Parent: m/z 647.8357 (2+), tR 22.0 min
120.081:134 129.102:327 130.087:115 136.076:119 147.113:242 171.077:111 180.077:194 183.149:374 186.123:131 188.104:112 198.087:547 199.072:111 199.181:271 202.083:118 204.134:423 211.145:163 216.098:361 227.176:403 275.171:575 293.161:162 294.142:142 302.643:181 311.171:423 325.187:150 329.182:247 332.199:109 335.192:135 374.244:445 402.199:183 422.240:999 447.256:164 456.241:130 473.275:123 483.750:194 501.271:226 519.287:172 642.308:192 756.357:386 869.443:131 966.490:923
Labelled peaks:
129.10 → y1-H2O
130.09 → y1-NH3
136.08 → imm(Y)
147.11 → y1
188.10 → a2
198.09 → b2-H2O
199.07 → b2-NH3
216.10 → b2
311.17 → b3-H2O
325.19 → internal PIN
329.18 → b3
335.19 → y3
483.75 → y9++
642.31 → y6
756.36 → y7
869.44 → y8
966.49 → y9
Peptide: QSIPINSGYTSK
Assignment confidence: 0.99
Other candidates: none close
PTMs: none | Formula: C56H91N15O20 | Precursor error: +0.3 ppm | Matched intensity: 44% | Backbone bonds with an ion: 7 of 11 | Protein match: Calcium-transporting ATPase (EmuJ_001191500, A0A068XUQ1) | Taxon: Echinococcus multilocularis | Residues whose order the peaks leave open: Q1-S2, S7-Y9, T10-S11

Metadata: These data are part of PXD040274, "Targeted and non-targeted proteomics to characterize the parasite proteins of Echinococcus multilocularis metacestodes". organism=Echinococcus multilocularis. Sample details: material: metacestode vesicle tissue; method: nanoLC C18, Q Exactive, data-dependent label-free. The enzyme used for digestion was trypsin. Fragmentation = HCD.